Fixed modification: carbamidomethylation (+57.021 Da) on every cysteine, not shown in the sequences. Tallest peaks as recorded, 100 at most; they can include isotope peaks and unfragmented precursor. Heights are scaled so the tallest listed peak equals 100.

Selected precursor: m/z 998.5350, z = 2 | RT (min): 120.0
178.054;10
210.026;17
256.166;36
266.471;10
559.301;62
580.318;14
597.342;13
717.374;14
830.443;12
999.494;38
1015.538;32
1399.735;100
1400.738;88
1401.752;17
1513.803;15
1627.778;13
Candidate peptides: {"AAILNNPSSLNALSAPMVGR": "high"}
Modified residues: none
Formula: C85H146N26O27S
Cleavages seen: 7 of 19
Residues the ladder does not order: A1-I3, L4-N5, P7-L10, N11-A12, S14-A15, P16-R20
Fragment assignments:
| m/z | ion |
|---|---|
| 1399.735 | y_14 |
| 1400.738 | y_14 iso1 |
| 559.301 | y_5 |
| 256.166 | b_3 |
| 1015.538 | y_10 |
| 1401.752 | y_14 iso2 |
| 1513.803 | y_15 |
| 717.374 | y_7 |
| 580.318 | b_6-NH3 |
| 597.342 | b_6 |
| 830.443 | y_8 |

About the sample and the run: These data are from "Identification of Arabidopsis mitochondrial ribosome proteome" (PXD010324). Sample origin: Arabidopsis thaliana. Sample conditions: material: purified mitochondria from flowers; dose: 100 mM KCl. The proteins underwent trypsin digestion. Spectra from Q Exactive.